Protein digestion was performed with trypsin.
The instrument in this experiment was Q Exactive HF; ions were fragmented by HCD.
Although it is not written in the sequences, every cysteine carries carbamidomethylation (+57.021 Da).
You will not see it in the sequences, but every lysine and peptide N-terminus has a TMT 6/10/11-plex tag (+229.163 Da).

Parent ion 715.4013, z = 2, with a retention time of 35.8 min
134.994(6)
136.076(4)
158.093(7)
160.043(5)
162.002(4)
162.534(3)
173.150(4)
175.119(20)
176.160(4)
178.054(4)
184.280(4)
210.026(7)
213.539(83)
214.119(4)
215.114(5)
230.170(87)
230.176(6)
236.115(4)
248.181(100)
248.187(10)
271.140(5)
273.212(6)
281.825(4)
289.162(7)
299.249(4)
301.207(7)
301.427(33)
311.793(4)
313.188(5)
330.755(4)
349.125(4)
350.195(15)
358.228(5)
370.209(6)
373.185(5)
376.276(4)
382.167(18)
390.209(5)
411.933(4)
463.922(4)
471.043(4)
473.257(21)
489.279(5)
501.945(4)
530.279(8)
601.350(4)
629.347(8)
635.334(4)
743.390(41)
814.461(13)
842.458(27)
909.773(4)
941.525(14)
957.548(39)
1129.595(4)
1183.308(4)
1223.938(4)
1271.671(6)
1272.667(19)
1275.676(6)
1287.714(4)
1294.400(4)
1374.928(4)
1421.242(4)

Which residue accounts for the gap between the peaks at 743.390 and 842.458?
Gap 99.068: valine (V), residue mass 99.068.

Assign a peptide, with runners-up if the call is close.
AGDGVNVVVTGGR
Probability: 99%

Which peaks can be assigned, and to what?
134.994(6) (?)
136.076(4) (?)
158.093(7) (y_1-17)
160.043(5) (?)
162.002(4) (?)
162.534(3) (?)
173.150(4) (?)
175.119(20) (y_1)
176.160(4) (?)
178.054(4) (?)
184.280(4) (?)
210.026(7) (?)
213.539(83) (?)
214.119(4) (?)
215.114(5) (y_2-17)
230.170(87) (tag ion)
230.176(6) (?)
236.115(4) (?)
248.181(100) (?)
248.187(10) (?)
271.140(5) (GVN internal)
273.212(6) (a_1)
281.825(4) (?)
289.162(7) (y_3)
299.249(4) (?)
301.207(7) (b_1)
301.427(33) (?)
311.793(4) (?)
313.188(5) (VNV internal)
330.755(4) (?)
349.125(4) (?)
350.195(15) (?)
358.228(5) (b_2)
370.209(6) (GVNV internal)
373.185(5) (y_4-17)
376.276(4) (?)
382.167(18) (?)
390.209(5) (y_4)
411.933(4) (?)
463.922(4) (?)
471.043(4) (?)
473.257(21) (b_3)
489.279(5) (y_5)
501.945(4) (?)
530.279(8) (b_4)
601.350(4) (a_5)
629.347(8) (b_5)
635.334(4) (?)
743.390(41) (b_6)
814.461(13) (a_7)
842.458(27) (b_7)
909.773(4) (?)
941.525(14) (b_8)
957.548(39) (y_10)
1129.595(4) (y_12)
1183.308(4) (?)
1223.938(4) (?)
1271.671(6) (?)
1272.667(19) (?)
1275.676(6) (?)
1287.714(4) (?)
1294.400(4) (?)
1374.928(4) (?)
1421.242(4) (?)